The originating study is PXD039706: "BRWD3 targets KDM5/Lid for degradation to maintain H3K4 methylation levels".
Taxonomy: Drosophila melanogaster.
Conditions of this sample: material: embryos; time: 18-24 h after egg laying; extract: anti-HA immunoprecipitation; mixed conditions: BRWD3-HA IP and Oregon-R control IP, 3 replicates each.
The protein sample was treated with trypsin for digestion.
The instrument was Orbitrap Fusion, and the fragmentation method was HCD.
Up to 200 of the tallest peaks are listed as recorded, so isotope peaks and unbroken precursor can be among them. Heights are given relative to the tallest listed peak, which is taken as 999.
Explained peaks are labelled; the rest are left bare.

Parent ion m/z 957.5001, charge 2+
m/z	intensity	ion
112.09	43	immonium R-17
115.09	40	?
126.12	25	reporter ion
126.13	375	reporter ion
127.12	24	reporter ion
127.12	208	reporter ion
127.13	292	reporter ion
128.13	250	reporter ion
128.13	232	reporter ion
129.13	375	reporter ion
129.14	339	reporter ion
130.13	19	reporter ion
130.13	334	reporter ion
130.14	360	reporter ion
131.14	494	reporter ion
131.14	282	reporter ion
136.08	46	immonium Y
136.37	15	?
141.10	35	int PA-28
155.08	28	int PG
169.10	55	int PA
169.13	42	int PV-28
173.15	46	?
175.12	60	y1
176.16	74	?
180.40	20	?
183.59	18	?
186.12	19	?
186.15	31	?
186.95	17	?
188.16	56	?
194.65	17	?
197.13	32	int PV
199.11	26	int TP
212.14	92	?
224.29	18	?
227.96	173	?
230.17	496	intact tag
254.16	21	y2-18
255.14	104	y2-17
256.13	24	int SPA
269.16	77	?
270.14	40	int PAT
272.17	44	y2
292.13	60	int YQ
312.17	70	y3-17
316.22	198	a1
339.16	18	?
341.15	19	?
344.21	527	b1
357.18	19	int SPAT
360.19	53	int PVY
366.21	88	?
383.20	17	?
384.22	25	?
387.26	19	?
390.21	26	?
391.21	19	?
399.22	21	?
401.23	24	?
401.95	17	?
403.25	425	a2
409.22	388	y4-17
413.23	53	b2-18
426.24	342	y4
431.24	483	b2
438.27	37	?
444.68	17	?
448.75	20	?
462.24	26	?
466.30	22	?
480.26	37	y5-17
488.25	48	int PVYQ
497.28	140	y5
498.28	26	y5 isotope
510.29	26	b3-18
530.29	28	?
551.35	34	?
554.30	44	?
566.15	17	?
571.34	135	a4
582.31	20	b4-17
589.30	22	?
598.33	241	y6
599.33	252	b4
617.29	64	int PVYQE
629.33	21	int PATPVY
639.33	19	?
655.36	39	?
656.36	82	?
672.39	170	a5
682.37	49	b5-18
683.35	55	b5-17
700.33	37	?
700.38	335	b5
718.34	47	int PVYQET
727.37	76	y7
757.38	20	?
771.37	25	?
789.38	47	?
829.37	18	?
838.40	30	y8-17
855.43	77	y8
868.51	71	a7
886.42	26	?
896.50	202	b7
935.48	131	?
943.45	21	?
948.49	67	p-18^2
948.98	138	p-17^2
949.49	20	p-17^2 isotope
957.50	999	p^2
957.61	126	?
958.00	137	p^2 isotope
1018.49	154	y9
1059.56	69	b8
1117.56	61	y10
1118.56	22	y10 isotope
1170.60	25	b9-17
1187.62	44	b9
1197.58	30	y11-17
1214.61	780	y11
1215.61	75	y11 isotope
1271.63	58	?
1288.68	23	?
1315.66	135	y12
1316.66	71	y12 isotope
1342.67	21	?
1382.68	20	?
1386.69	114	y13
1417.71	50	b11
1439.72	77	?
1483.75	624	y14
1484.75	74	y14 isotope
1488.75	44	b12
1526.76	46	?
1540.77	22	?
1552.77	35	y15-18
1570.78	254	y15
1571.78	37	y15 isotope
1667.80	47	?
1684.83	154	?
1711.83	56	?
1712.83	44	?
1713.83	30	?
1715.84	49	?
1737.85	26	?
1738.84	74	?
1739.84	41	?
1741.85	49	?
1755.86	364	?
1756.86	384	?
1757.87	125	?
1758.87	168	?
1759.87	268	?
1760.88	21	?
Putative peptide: [TMT6plex]-NSPATPVYQETAPGPR
Reliability: 99%
Calculated monoisotopic mass: 1912.9846 Da
Mass error: +0.6 ppm
Share of listed intensity explained: 77%
Cleavages seen: 14 of 15
From protein: Signal recognition particle subunit SRP72 (Srp72, Q5BHY9)
Residues: 619-634